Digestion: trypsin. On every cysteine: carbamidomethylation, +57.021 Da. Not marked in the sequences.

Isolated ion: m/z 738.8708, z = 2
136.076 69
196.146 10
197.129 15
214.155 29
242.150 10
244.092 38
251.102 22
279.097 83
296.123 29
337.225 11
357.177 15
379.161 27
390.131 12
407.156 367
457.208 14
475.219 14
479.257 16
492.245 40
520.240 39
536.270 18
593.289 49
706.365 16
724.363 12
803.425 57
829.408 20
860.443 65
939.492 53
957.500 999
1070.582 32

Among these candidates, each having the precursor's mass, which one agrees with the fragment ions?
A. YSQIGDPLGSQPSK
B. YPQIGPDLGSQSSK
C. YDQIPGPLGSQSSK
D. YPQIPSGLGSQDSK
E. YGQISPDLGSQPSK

Option C: YDQIPGPLGSQSSK. How many b and y ions does each candidate match? 3 for A, 3 for B, 11 for C, 0 for D and 0 for E.

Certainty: 99%
Peaks accounted for: y5 at 536.270 | y6 +G at 593.289 | y7 +L at 706.365 | y8 +P at 803.425 | y9 +G at 860.443 | y10 +P at 957.500 | y10 2+ at 479.257 | y11 +I at 1070.582 | b2 +YD at 279.097 | b3 +Q at 407.156 | b4 +I at 520.240 | y10-H2O at 939.492 | b3-NH3 at 390.131 | a2 at 251.102 | a3 at 379.161 | a4 at 492.245 | int(QI-CO) at 214.155 | int(QI) at 242.150 | int(DQ) at 244.092 | int(DQI) at 357.177 | imm. Y at 136.076